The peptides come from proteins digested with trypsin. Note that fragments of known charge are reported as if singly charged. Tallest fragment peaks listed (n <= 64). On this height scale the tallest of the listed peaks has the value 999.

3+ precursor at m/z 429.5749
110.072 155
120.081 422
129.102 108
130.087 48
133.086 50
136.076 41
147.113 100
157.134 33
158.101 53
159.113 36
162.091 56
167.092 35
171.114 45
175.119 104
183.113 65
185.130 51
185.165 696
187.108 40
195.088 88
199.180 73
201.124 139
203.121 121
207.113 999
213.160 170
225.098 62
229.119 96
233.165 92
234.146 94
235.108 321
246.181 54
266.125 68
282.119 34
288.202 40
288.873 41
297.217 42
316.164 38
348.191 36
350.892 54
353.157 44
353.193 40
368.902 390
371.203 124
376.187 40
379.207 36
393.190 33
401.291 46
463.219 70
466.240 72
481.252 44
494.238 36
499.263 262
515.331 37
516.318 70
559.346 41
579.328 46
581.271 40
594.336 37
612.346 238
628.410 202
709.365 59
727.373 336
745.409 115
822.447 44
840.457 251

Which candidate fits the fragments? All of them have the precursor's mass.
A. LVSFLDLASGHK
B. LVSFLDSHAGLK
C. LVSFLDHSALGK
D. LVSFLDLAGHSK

D fits best.

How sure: firm, 99%
Peak labels: 147.113 y1+ | 234.146 y2+ | 371.203 y3+ | 499.263 y5+ | 612.346 y6+ | 727.373 y7+ | 840.457 y8+ | 213.160 b2+ | 129.102 y1-H2O+ | 130.087 y1-NH3+ | 353.193 y3-H2O+ | 481.252 y5-H2O+ | 594.336 y6-H2O+ | 709.365 y7-H2O+ | 822.447 y8-H2O+ | 185.165 a2+ | 157.134 internal-LA-CO | 159.113 internal-VS-CO | 167.092 internal-GH-CO | 185.130 internal-LA | 187.108 internal-VS | 195.088 internal-GH | 201.124 internal-LD-CO | 207.113 internal-SF-CO | 225.098 internal-HS | 229.119 internal-LD | 235.108 internal-SF | 266.125 internal-AGH | 282.119 internal-GHS | 348.191 internal-SFL | 353.157 internal-AGHS | 376.187 internal-FLD | 379.207 internal-LAGH | 463.219 internal-SFLD | 110.072 Imm-H | 120.081 Imm-F